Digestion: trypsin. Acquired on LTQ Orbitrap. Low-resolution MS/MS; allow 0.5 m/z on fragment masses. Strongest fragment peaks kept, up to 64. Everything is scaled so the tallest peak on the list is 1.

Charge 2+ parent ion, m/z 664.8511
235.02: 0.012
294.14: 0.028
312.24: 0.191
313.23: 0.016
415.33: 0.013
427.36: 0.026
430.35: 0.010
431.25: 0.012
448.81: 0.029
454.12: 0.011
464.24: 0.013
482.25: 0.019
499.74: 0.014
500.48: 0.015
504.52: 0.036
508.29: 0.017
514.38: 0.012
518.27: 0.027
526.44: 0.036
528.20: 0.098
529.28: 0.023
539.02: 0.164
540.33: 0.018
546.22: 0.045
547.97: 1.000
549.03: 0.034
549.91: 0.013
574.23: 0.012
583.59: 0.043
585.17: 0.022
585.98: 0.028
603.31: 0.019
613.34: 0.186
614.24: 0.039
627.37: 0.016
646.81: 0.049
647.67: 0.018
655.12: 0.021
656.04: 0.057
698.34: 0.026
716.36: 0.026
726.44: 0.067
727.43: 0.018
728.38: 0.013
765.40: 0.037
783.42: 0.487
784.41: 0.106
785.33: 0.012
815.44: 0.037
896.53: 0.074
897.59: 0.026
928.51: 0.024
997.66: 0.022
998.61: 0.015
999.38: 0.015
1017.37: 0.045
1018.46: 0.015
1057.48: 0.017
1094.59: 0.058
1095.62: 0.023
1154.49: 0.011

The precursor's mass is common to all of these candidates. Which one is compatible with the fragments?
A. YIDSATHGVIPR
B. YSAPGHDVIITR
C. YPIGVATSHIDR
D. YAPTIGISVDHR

D
Ion types: b and y; matched: 6 for A, 7 for B, 6 for C and 19 for D.

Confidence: confident
Peak assignments:
- 294.14: y(2)-H2O
- 312.24: y(2)
- 427.36: y(3)
- 448.81: y(8)++
- 518.27: a(5)
- 526.44: y(4)
- 528.20: b(5)-H2O
- 539.02: y(10)-H2O++
- 546.22: b(5)
- 547.97: y(10)++
- 583.59: y(11)++
- 603.31: b(6)
- 613.34: y(5)
- 614.24: y(5) isotope
- 656.04: prec-H2O++
- 698.34: b(7)-H2O
- 716.36: b(7)
- 726.44: y(6)
- 727.43: y(6) isotope
- 765.40: y(7)-H2O
- 783.42: y(7)
- 784.41: y(7) isotope
- 896.53: y(8)
- 897.59: y(8) isotope
- 997.66: y(9)
- 998.61: y(9) isotope
- 1094.59: y(10)
- 1095.62: y(10) isotope